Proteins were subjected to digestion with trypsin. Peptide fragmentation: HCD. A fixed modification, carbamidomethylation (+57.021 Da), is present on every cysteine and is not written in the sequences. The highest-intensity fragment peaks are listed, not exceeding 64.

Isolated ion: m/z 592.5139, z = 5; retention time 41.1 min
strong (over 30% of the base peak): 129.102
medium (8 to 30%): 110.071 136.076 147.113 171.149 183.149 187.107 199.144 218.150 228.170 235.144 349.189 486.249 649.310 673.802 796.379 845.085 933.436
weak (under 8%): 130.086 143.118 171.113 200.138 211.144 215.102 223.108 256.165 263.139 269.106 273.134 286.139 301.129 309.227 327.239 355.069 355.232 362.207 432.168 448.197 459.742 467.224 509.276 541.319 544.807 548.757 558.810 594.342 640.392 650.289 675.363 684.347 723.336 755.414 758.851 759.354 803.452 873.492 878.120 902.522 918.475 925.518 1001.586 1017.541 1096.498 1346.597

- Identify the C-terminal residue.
  Residue: lysine (K).

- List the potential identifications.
  VKVVYVARNAKDVAVSYYHFYHMAK, firm, 99%

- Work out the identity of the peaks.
  147.113 is y1 | 218.150 is y2 | 349.189 is y3 | 486.249 is y4 | 649.310 is y5 | 796.379 is y6 | 933.436 is y7 | 467.224 is y7²⁺ | 1096.498 is y8 | 548.757 is y8²⁺ | 1346.597 is y10 | 673.802 is y10²⁺ | 723.336 is y11²⁺ | 758.851 is y12²⁺ | 845.085 is y21³⁺ | 228.170 is b2 | 327.239 is b3 | 129.102 is y1-H2O | 130.086 is y1-NH3 | 200.138 is y2-H2O | 211.144 is b2-NH3 | 309.227 is b3-H2O | 143.118 is int VA-CO | 171.113 is int VA | 171.149 is int VV-CO | 187.107 is int VS | 199.144 is int VV | 215.102 is int DV | 235.144 is int VY-CO | 263.139 is int VY | 269.106 is int HM | 273.134 is int YH-CO | 286.139 is int DVA | 301.129 is int YH | 362.207 is int VVY | 432.168 is int YHM | 448.197 is int YHF | 110.071 is H immonium | 136.076 is Y immonium | 759.354 is y12²⁺+i

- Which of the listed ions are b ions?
  b2 and b3.